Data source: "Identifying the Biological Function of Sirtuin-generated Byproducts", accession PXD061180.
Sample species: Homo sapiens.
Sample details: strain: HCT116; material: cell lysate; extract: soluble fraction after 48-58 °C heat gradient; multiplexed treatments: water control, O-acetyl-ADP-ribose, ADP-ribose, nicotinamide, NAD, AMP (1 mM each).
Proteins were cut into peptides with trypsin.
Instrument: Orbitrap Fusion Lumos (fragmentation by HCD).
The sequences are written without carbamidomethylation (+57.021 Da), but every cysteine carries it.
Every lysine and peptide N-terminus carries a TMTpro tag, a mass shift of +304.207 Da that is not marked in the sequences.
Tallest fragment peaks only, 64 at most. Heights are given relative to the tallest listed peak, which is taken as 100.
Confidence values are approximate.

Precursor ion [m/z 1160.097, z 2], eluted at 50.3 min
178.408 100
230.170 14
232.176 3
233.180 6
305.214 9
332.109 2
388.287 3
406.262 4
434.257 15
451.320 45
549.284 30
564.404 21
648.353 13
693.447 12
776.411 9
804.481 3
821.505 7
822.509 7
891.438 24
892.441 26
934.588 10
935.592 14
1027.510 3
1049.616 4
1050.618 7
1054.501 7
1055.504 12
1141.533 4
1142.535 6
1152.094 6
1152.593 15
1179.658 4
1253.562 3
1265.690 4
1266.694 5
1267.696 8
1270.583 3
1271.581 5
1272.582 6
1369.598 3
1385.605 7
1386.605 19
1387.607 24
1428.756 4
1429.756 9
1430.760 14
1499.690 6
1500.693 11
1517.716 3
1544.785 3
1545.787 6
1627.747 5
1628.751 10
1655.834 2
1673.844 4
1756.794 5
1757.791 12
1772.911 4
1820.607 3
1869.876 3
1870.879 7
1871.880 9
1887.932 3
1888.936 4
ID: EDVQDYSEDLQEIK
Assignment confidence: confident, 99%
Modified residues: only the fixed ones; Chemical formula: C88[13C]14H161N19[15N]4O37; Protein: Mitochondrial proton/calcium exchanger protein (LETM1, O95202); Protein's organism: Homo sapiens; Neutral mass: 2318.179 Da; Order not shown by the fragments: none
Ions assigned:
178.408 100 unassigned
230.170 14 unassigned
232.176 3 unassigned
233.180 6 unassigned
305.214 9 cleaved tag
332.109 2 internal SED
388.287 3 unassigned
406.262 4 a1
434.257 15 b1
451.320 45 y1
549.284 30 b2
564.404 21 y2
648.353 13 b3
693.447 12 y3
776.411 9 b4
804.481 3 y4-NH3
821.505 7 y4
822.509 7 y4 M+1
891.438 24 b5
892.441 26 b5 M+1
934.588 10 y5
935.592 14 unassigned
1027.510 3 unassigned
1049.616 4 y6
1050.618 7 unassigned
1054.501 7 b6
1055.504 12 unassigned
1141.533 4 b7
1142.535 6 unassigned
1152.094 6 unassigned
1152.593 15 unassigned
1179.658 4 unassigned
1253.562 3 unassigned
1265.690 4 y8
1266.694 5 y8 M+1
1267.696 8 y8 M+2
1270.583 3 b8
1271.581 5 unassigned
1272.582 6 unassigned
1369.598 3 unassigned
1385.605 7 b9
1386.605 19 unassigned
1387.607 24 unassigned
1428.756 4 y9
1429.756 9 unassigned
1430.760 14 unassigned
1499.690 6 unassigned
1500.693 11 unassigned
1517.716 3 unassigned
1544.785 3 unassigned
1545.787 6 unassigned
1627.747 5 unassigned
1628.751 10 unassigned
1655.834 2 unassigned
1673.844 4 unassigned
1756.794 5 unassigned
1757.791 12 unassigned
1772.911 4 unassigned
1820.607 3 unassigned
1869.876 3 unassigned
1870.879 7 unassigned
1871.880 9 unassigned
1887.932 3 unassigned
1888.936 4 unassigned